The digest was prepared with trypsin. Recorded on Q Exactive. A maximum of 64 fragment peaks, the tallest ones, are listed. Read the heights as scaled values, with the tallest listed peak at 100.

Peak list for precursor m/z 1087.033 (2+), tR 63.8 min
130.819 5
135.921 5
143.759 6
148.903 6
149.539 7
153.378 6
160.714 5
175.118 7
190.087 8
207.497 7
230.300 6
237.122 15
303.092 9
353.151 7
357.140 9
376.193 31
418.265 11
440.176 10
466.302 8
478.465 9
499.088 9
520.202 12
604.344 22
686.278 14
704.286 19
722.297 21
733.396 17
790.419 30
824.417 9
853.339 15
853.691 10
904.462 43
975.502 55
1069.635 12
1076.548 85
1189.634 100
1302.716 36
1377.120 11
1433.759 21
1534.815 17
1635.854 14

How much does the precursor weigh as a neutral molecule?
2172.051 Da; that is (m/z − 1.00728) times 2.

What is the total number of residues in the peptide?
21 residues long.

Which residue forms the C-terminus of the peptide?
The residue is arginine (R).

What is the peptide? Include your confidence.
* TYSGETTMILTANGPFIGGSR 99%

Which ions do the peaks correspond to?
- y1, 175.118
- y4, 376.193
- y7, 733.396
- y8, 790.419
- y9, 904.462
- y10, 975.502
- y11, 1076.548
- y12, 1189.634
- y13, 1302.716
- y14, 1433.759
- y15, 1534.815
- y16, 1635.854
- b5-H2O, 520.202
- b7-H2O, 722.297
- b8-H2O, 853.339
- a2, 237.122

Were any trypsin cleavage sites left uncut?
Zero missed sites.

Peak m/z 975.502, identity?
mz=975.502; ion=y10; description=the last 10 residues (ANGPFIGGSR), charge 1+